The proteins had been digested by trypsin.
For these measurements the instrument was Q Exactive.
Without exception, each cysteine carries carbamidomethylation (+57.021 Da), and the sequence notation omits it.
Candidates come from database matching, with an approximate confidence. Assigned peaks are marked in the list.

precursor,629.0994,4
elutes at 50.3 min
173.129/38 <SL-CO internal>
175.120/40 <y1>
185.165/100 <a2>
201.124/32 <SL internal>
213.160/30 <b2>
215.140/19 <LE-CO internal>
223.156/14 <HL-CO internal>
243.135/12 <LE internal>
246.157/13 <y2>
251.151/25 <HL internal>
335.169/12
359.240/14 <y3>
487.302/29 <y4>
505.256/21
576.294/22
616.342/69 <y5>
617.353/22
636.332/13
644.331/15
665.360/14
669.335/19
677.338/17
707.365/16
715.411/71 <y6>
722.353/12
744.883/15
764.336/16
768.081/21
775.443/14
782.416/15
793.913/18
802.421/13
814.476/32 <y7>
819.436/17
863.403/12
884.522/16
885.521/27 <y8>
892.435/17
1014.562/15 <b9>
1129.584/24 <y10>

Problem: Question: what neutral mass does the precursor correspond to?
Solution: Applying (m/z − 1.00728) × 4 yields 2512.368 Da.

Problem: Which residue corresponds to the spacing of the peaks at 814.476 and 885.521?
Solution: A difference of 71.045 is observed; it matches alanine (A), residue mass 71.037.

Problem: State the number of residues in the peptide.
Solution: Residue count: 22.

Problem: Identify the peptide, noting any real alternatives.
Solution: LVSLVDHLHLEKDEAVVEQIAR, 99%

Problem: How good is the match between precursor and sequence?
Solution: Expected m/z 629.0985; deviation +1.4 ppm.

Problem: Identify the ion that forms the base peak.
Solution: m/z 185.165 is a2: the first 2 residues (LV), charge 1+, minus CO.